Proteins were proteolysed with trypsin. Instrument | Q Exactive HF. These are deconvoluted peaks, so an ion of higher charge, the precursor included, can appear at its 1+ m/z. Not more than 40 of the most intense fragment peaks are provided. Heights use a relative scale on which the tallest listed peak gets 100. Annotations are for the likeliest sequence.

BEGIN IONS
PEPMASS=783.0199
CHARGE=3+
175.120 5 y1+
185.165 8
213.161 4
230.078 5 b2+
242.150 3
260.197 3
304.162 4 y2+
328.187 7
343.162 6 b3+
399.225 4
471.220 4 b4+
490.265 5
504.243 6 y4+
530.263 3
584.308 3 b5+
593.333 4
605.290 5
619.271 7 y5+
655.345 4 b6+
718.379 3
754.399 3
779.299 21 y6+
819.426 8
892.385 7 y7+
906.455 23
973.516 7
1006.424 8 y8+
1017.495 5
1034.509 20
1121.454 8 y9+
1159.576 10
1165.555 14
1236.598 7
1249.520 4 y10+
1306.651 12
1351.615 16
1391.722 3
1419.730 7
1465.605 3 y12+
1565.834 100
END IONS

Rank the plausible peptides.
1) NDLQLAVQSEQDNLC[+57.0215]DAEER (confidence 99%)

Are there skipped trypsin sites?
The peptide contains none.